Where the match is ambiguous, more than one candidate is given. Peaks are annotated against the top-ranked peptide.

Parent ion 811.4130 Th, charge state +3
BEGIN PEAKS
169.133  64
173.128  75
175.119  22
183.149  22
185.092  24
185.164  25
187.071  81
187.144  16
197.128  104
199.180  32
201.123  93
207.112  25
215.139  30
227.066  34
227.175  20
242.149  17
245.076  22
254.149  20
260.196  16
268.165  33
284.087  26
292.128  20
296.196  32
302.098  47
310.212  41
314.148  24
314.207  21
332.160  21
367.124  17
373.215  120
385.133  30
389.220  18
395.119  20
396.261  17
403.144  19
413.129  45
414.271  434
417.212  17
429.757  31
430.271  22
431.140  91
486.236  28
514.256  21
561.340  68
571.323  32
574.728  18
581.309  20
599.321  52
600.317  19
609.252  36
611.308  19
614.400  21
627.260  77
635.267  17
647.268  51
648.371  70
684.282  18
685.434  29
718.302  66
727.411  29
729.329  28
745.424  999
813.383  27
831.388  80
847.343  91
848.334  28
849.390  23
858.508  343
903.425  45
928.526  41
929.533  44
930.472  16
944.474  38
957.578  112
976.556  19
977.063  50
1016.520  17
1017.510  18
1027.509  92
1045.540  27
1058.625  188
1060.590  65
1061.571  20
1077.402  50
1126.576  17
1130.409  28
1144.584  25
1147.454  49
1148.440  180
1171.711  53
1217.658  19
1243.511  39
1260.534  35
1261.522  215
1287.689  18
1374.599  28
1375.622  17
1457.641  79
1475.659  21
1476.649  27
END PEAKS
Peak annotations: {"y(2) +IK": 260.196, "y(4) +PG": 414.271, "y(5) +F": 561.340, "y(6) +S": 648.371, "y(7) +P": 745.424, "y(7)²⁺": 373.215, "y(8) +L": 858.508, "y(8)²⁺": 429.757, "y(9) +V": 957.578, "y(10) +T": 1058.625, "y(11) +I": 1171.711, "b(2) +ED": 245.076, "b(3) +G": 302.098, "b(4) +E": 431.140, "b(6) +PV": 627.260, "b(7) +G": 684.282, "b(8) +Y": 847.343, "b(10) +N(+0.98)D": 1077.402, "b(11) +A": 1148.440, "b(12) +L": 1261.522, "b(13) +I": 1374.599, "b(14) +T": 1475.659, "y(4)-H2O": 396.261, "y(7)-H2O": 727.411, "b(2)-H2O": 227.066, "b(3)-H2O": 284.087, "b(4)-H2O": 413.129, "b(6)-H2O": 609.252, "b(12)-H2O": 1243.511, "b(14)-H2O": 1457.641, "a(4)": 403.144, "int(PV-CO)": 169.133, "int(TV-CO)": 173.128, "int(PS)": 185.092, "int(GE)": 187.071, "int(IT-CO)": 187.144, "int(PV)": 197.128, "int(LI-CO)": 199.180, "int(TV)": 201.123, "int(IT)": 215.139, "int(LI)": 227.175, "int(PVG)": 254.149, "int(PGI)": 268.165, "int(ITV-H2O)": 296.196, "int(VLP)": 310.212, "int(PSF-H2O)": 314.148, "int(ITV)": 314.207, "int(PSF)": 332.160, "int(PVGY)": 417.212, "int(PSFPG)": 486.236, "int(PSFPGI)": 599.321, "int(PVGYN(+0.98)D)": 647.268}
Plausible peptides:
  EDGEPVGYN(+0.98)DALITVLPSFPGIK [95%]
Calculated monoisotopic mass: 2431.2159 Da | Backbone bonds with an ion: 17 of 22 | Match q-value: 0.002 | Neutral mass: 2431.217 Da | Residues whose order the peaks leave open: E1-D2, P5-V6, N9-D10, P20-G21, I22-K23

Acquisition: Sample organism: Arabidopsis thaliana. Protease: trypsin. Instrument used: Q Exactive Plus.